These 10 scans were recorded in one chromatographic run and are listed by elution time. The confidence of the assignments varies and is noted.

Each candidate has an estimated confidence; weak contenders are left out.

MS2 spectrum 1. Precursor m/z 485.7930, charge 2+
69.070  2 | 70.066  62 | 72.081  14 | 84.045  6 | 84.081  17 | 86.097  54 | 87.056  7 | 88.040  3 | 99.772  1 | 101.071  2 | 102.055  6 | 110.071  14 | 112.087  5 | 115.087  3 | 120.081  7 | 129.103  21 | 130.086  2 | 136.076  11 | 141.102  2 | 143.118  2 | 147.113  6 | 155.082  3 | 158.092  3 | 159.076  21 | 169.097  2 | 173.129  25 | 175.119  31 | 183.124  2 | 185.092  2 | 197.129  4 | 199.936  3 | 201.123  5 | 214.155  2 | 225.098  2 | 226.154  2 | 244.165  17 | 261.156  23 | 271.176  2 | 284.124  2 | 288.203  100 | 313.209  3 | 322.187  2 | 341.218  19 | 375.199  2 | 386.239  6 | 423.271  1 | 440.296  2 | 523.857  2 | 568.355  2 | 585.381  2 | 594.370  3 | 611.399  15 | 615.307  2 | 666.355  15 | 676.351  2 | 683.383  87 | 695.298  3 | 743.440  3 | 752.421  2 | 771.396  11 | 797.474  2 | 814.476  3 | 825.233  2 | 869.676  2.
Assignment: RAVIQDIR
Estimated confidence: 99%
Precursor mass error: -0.5 ppm
Explained intensity: 51%
Cleavages seen: 6 of 7
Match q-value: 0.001
Fragment ions:
* 175.119 = y1 +R
* 288.203 = y2 +I
* 743.440 = y6
* 814.476 = y7 +A
* 440.296 = b4
* 568.355 = b5 +Q
* 683.383 = b6 +D
* 158.092 = y1-NH3
* 271.176 = y2-NH3
* 423.271 = b4-NH3
* 666.355 = b6-NH3
* 341.218 = internal VIQ
* 72.081 = immonium V
* 84.045 = immonium Q-NH3
* 86.097 = immonium L/I
* 88.040 = immonium D
* 101.071 = immonium Q
* 112.087 = immonium R-NH3

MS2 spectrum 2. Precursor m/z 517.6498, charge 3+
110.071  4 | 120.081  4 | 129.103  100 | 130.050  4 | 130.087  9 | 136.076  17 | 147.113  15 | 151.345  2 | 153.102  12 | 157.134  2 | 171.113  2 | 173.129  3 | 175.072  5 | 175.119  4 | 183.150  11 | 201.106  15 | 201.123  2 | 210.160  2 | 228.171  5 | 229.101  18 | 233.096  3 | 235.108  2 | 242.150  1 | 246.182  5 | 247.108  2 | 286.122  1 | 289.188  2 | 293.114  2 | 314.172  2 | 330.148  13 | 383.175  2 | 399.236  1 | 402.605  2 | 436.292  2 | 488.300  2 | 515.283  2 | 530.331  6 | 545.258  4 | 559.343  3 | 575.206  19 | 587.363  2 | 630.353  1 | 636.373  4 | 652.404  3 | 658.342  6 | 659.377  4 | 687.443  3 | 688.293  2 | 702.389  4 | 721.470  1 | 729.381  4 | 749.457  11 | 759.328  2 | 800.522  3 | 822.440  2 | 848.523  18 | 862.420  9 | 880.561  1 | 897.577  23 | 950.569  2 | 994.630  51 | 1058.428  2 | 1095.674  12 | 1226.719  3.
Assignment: KVPMTPPLKAEIVK
Estimated confidence: 99%
Precursor mass error: +0.6 ppm
Explained intensity: 54%
Cleavages seen: 11 of 13
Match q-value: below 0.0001
Fragment ions:
* 147.113 = y1 +K
* 246.182 = y2 +V
* 488.300 = y4 +EI
* 559.343 = y5 +A
* 687.443 = y6 +K
* 800.522 = y7 +L
* 897.577 = y8 +P
* 994.630 = y9 +P
* 1095.674 = y10 +T
* 1226.719 = y11 +M
* 228.171 = b2 +KV
* 129.103 = y1-H2O
* 130.087 = y1-NH3
* 880.561 = y8-NH3
* 210.160 = b2-H2O
* 314.172 = internal AEI
* 330.148 = internal PMT
* 436.292 = internal PPLK
* 636.373 = internal PPLKAE
* 652.404 = internal PLKAEI

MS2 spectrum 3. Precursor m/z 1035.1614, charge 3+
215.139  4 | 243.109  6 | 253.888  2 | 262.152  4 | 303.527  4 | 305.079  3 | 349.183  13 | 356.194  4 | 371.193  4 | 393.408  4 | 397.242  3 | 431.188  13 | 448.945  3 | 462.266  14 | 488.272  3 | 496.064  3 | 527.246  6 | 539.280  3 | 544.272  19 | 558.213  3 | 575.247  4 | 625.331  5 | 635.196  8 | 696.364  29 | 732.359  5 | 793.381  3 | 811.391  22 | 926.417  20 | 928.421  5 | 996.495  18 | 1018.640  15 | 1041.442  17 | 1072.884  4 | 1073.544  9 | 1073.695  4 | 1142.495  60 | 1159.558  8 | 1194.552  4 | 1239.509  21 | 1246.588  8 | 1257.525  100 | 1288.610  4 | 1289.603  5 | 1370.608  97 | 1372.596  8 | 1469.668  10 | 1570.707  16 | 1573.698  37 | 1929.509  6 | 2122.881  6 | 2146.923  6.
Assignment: TSNQIKPFNSESSLTVLDTDDDAYLSSR
Estimated confidence: 99%
Precursor mass error: -0.2 ppm
Explained intensity: 72%
Cleavages seen: 16 of 27
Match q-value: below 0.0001
Protein match: BRO1 domain-containing protein (A0A5K4F9T2)
Taxon: Schistosoma mansoni
Fragment ions:
* 262.152 = y2 +SR
* 349.183 = y3 +S
* 462.266 = y4 +L
* 625.331 = y5 +Y
* 696.364 = y6 +A
* 811.391 = y7 +D
* 926.417 = y8 +D
* 1041.442 = y9 +D
* 1142.495 = y10 +T
* 1257.525 = y11 +D
* 1370.608 = y12 +L
* 1469.668 = y13 +V
* 1570.707 = y14 +T
* 431.188 = b4
* 544.272 = b5 +I
* 1246.588 = b11
* 793.381 = y7-H2O
* 1239.509 = y11-H2O
* 527.246 = b5-NH3
* 215.139 = internal LT
* 243.109 = internal NQ
* 356.194 = internal NQI
* 575.247 = internal PFNSE

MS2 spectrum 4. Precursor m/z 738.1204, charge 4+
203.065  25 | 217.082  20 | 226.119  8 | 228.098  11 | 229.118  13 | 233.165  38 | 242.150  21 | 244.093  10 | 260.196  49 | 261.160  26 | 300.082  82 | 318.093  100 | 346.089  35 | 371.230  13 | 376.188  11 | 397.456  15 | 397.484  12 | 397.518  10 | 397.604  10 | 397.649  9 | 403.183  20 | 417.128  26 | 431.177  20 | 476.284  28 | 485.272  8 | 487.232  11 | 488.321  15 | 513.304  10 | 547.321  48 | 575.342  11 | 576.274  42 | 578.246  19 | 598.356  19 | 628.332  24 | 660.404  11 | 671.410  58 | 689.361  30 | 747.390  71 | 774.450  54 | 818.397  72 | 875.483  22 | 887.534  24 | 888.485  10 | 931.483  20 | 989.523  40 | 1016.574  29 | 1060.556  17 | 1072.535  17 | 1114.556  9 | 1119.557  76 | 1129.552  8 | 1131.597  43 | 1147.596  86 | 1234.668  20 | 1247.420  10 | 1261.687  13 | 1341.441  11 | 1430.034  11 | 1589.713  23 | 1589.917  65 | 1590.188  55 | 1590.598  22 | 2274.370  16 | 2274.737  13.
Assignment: DSDIFIKVDGLDENGALSANKGDSVELK
Estimated confidence: 90%
Precursor mass error: -3.0 ppm
Explained intensity: 36%
Cleavages seen: 11 of 27
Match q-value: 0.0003
Fragment ions:
* 260.196 = y2 +LK
* 575.342 = y5 +SVE
* 747.390 = y7 +GD
* 875.483 = y8 +K
* 989.523 = y9 +N
* 1060.556 = y10 +A
* 1147.596 = y11 +S
* 203.065 = b2 +DS
* 318.093 = b3 +D
* 431.177 = b4 +I
* 578.246 = b5 +F
* 371.230 = y3-H2O
* 300.082 = b3-H2O
* 1072.535 = b10-H2O
* 403.183 = a4
* 242.150 = internal GAL
* 376.188 = internal DIF
* 488.321 = internal FIKV

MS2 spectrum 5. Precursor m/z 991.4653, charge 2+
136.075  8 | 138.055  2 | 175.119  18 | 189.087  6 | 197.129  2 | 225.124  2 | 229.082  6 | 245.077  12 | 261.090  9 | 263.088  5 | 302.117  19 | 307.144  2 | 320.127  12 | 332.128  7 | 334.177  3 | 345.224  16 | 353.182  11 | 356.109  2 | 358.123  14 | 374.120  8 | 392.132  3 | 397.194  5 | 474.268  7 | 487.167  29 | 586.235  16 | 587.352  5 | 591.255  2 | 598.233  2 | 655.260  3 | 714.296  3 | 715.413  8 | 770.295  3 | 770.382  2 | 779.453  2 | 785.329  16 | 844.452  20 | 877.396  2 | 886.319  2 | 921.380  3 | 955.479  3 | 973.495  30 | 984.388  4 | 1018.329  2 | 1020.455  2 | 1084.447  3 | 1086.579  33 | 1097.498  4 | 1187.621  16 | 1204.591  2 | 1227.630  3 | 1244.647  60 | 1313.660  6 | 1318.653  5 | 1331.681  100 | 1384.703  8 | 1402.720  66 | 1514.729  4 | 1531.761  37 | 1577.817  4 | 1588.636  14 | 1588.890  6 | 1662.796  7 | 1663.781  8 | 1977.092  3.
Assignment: TSMMEASGTLEEQLEGIR
Estimated confidence: 99%
Precursor mass error: +1.4 ppm
Explained intensity: 71%
Cleavages seen: 15 of 17
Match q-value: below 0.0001
Protein match: Spectrin alpha chain (A0A5K4F8H0)
Taxon: Schistosoma mansoni
Fragment ions:
* 175.119 = y1 +R
* 345.224 = y3 +GI
* 474.268 = y4 +E
* 587.352 = y5 +L
* 715.413 = y6 +Q
* 844.452 = y7 +E
* 973.495 = y8 +E
* 1086.579 = y9 +L
* 1187.621 = y10 +T
* 1244.647 = y11 +G
* 1331.681 = y12 +S
* 1402.720 = y13 +A
* 1531.761 = y14 +E
* 1662.796 = y15 +M
* 189.087 = b2 +TS
* 320.127 = b3 +M
* 955.479 = y8-H2O
* 1227.630 = y11-NH3
* 1313.660 = y12-H2O
* 1384.703 = y13-H2O
* 1514.729 = y14-NH3
* 302.117 = b3-H2O
* 261.090 = internal ME
* 263.088 = internal MM
* 332.128 = internal MEA
* 374.120 = internal MME-H2O
* 392.132 = internal MME

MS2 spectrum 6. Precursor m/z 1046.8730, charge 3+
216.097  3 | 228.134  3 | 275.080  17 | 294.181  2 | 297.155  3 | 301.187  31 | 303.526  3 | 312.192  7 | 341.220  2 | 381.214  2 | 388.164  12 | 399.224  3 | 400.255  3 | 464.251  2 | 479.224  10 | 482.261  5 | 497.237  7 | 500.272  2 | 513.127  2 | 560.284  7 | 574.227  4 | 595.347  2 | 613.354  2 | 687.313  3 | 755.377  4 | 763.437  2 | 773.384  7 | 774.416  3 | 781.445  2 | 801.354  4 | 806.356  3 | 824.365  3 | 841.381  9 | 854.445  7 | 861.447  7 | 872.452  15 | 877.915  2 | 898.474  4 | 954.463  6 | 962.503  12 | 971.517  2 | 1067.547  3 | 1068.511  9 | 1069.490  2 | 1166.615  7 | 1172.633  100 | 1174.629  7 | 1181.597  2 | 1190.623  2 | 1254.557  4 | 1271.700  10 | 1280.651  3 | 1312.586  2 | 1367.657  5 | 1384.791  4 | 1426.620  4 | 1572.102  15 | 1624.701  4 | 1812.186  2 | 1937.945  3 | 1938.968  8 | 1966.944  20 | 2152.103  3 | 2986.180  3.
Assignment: NC(+57.02)LGELNPERENTNILVPLTSTLC(+57.02)VPGK
Estimated confidence: 99%
Precursor mass error: +3.9 ppm
Explained intensity: 61%
Cleavages seen: 15 of 27
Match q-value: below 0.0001
Protein match: Putative prefoldin subunit (A0A3Q0KHP7)
Taxon: Schistosoma mansoni
Fragment ions:
* 301.187 = y3 +PGK
* 400.255 = y4 +V
* 560.284 = y5 +C(+57.02)
* 774.416 = y7 +TL
* 861.447 = y8 +S
* 962.503 = y9 +T
* 1172.633 = y11 +PL
* 1271.700 = y12 +V
* 1384.791 = y13 +L
* 275.080 = b2 +NC(+57.02)
* 388.164 = b3 +L
* 574.227 = b5 +GE
* 687.313 = b6 +L
* 801.354 = b7 +N
* 1312.586 = b11
* 877.915 = b15++
* 1966.944 = b17 +LV
* 1624.701 = b14-NH3
* 1938.968 = a17
* 216.097 = internal NT
* 228.134 = internal LN
* 294.181 = internal PLT-H2O
* 312.192 = internal PLT
* 341.220 = internal NIL
* 399.224 = internal PLTS
* 500.272 = internal PLTST
* 613.354 = internal PLTSTL

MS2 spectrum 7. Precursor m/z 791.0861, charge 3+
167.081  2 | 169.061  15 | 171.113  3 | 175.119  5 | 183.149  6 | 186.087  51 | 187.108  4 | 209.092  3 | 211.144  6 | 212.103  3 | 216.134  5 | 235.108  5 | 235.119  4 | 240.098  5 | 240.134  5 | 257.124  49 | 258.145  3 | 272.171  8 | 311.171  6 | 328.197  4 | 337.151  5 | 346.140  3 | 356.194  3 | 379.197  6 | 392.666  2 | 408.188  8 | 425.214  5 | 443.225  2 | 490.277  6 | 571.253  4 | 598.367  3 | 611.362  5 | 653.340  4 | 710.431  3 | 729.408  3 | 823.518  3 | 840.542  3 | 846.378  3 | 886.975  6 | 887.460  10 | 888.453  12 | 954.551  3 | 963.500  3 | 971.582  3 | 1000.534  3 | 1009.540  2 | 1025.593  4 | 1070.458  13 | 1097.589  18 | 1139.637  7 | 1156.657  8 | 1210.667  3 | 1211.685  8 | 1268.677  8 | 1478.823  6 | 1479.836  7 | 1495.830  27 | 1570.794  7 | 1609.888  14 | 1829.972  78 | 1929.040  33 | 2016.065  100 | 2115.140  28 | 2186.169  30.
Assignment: GQAVSVGYNPIENAMLVLSRPR
Estimated confidence: 90%
Precursor mass error: -4.8 ppm
Explained intensity: 78%
Cleavages seen: 13 of 21
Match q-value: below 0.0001
Protein match: Coatomer subunit alpha (A0A5K4F234)
Taxon: Schistosoma mansoni
Fragment ions:
* 175.119 = y1 +R
* 272.171 = y2 +P
* 840.542 = y7
* 971.582 = y8 +M
* 1156.657 = y10 +NA
* 1495.830 = y13 +PIE
* 1609.888 = y14 +N
* 886.975 = y15++ +Y
* 1829.972 = y16 +G
* 1929.040 = y17 +V
* 2016.065 = y18 +S
* 2115.140 = y19 +V
* 2186.169 = y20 +A
* 186.087 = b2 +GQ
* 257.124 = b3 +A
* 356.194 = b4 +V
* 443.225 = b5 +S
* 611.362 = y5-NH3
* 710.431 = y6-NH3
* 823.518 = y7-NH3
* 954.551 = y8-NH3
* 1025.593 = y9-NH3
* 1139.637 = y10-NH3
* 1268.677 = y11-NH3
* 1478.823 = y13-NH3
* 169.061 = b2-NH3
* 240.098 = b3-NH3
* 425.214 = b5-H2O
* 328.197 = a4
* 171.113 = internal AV
* 183.149 = internal PI-CO
* 187.108 = internal VS
* 211.144 = internal PI
* 212.103 = internal NP
* 240.134 = internal AVS-H2O
* 258.145 = internal AVS
* 1479.836 = y13-NH3 13C
Likely co-fragmented peptide: SKYPLITGSLVLPIPHYPAFR, charge 3, m/z 790.45; its peaks: b2 216.134, b3 379.197, y4 490.277, y5 653.340, y8 1000.534, y9 1097.589, y10 1210.667

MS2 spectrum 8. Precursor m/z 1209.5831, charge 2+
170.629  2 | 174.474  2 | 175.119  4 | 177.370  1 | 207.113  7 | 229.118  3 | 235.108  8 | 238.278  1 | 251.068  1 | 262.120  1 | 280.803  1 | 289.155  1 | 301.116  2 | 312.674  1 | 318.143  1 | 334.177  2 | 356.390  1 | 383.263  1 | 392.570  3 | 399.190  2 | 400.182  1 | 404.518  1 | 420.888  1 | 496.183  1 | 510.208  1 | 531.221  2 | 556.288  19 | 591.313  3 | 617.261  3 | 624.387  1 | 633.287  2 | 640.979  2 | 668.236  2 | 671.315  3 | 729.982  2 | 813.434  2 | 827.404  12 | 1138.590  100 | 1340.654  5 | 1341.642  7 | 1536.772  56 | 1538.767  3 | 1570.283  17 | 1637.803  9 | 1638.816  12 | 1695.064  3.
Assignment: SFVEGNFTPVSDPTIGVDFFSR
Estimated confidence: 90%
Precursor mass error: -0.9 ppm
Explained intensity: 72%
Cleavages seen: 9 of 21
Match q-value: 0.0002
Protein match: Rab-related GTP-binding protein (G4VK66)
Taxon: Schistosoma mansoni
Fragment ions:
* 175.119 = y1 +R
* 556.288 = y4 +FFS
* 671.315 = y5 +D
* 827.404 = y7 +GV
* 1138.590 = y10 +PTI
* 1340.654 = y12 +SD
* 1536.772 = y14 +PV
* 235.108 = b2 +SF
* 334.177 = b3 +V
* 617.261 = b6-NH3
* 207.113 = a2
* 229.118 = internal VE
* 262.120 = internal NF
* 301.116 = internal EGN
* 399.190 = internal PVSD
* 400.182 = internal VEGN

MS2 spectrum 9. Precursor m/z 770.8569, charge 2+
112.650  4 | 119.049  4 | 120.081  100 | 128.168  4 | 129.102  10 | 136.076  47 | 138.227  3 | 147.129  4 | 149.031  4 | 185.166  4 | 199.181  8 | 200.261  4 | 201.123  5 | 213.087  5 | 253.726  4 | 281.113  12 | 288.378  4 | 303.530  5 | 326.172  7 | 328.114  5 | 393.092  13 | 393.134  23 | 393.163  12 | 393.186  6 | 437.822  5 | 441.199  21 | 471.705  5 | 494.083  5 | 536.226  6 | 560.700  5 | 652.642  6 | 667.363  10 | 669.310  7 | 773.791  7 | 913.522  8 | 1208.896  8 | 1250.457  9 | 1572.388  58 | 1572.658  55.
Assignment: LLDPDIDLSDYFD
Estimated confidence: 60%
Fragment ions:
* 281.113 = y2 +FD
* 667.363 = b6
* 199.181 = a2
* 326.172 = internal LDP
* 328.114 = internal DPD
* 441.199 = internal LDPD
* 120.081 = immonium F
* 136.076 = immonium Y

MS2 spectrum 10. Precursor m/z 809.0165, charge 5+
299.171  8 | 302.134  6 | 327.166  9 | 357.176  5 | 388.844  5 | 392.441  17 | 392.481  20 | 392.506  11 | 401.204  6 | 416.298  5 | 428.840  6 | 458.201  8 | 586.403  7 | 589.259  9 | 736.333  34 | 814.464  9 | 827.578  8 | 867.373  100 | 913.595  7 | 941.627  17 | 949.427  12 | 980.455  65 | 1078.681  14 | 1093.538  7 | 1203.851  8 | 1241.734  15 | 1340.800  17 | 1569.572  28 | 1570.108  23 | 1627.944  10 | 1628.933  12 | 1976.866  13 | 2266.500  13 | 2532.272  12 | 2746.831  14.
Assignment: LAM(+15.99)QEFMILPTGASSFTEAMQIGTEVYHNLKAVIKR
Estimated confidence: 90%
Precursor mass error: -2.8 ppm
Explained intensity: 62%
Cleavages seen: 13 of 35
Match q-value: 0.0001
Fragment ions:
* 416.298 = y3 +IKR
* 586.403 = y5 +AV
* 827.578 = y7 +LK
* 941.627 = y8 +N
* 1078.681 = y9 +H
* 1241.734 = y10 +Y
* 1340.800 = y11 +V
* 1627.944 = y14 +GTE
* 814.464 = y14++
* 589.259 = b5
* 736.333 = b6 +F
* 867.373 = b7 +M
* 980.455 = b8 +I
* 1093.538 = b9 +L
* 299.171 = internal QIG
* 302.134 = internal TEA
* 327.166 = internal PTGA
* 401.204 = internal IGTE

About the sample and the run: The biological source of the sample is Schistosoma mansoni. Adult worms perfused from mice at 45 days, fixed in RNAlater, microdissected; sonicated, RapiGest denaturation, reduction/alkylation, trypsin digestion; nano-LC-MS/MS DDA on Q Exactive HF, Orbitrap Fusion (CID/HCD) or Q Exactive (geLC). Experimental condition: material: esophageal fragment; time: adult, 45 days after mouse infection. The proteins had been digested by trypsin.